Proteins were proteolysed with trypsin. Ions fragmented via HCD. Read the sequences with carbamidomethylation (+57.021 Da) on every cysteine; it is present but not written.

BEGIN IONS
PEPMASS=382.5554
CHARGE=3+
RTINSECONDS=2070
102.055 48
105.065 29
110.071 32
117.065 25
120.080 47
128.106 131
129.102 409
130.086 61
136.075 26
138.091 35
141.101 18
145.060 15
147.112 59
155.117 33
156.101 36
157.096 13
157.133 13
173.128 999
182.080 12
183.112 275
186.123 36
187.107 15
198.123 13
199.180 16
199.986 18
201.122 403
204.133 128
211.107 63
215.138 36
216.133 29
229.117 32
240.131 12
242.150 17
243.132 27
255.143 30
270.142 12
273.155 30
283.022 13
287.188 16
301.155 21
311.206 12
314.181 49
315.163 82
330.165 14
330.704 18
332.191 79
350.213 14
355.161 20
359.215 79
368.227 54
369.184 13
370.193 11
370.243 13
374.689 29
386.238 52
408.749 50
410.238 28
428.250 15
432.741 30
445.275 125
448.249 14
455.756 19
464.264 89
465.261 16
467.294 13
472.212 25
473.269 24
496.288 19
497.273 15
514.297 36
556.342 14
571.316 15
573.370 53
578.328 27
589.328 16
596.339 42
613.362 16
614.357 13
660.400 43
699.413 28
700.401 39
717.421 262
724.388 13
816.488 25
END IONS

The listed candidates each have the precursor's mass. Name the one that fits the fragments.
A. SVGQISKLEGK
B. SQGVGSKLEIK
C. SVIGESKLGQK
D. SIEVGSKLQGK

D

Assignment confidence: almost certain, 99%
Peaks accounted for: imm(E) 102.055; int(GS-CO) 117.065; y1-H2O 129.102; y1-NH3 130.086; int(GS) 145.060; y1 147.112; int(VG) 157.096; a2 173.128; b2-H2O 183.112; y2-H2O 186.123; y2-NH3 187.107; int(SK-H2O) 198.123; b2 201.122; y2 204.133; int(EV-H2O) 211.107; int(IE-CO) 215.138; int(SK) 216.133; int(EV) 229.117; int(LQ) 242.150; int(IE) 243.132; int(GSK-H2O) 255.143; int(GSK) 273.155; y5^2 287.188; y3-H2O 314.181; y3-NH3 315.163; b3 330.165; y6^2 330.704; y3 332.191; y7-H2O^2 350.213; y7^2 359.215; int(KLQ) 370.243; int(GSKL) 386.238; y8^2 408.749; y4-NH3 428.250; y4 445.275; y9-H2O^2 464.264; y9^2 473.269; y5-NH3 556.342; y5 573.370; y6 660.400; y7-H2O 699.413; y7-NH3 700.401; y7 717.421; y8 816.488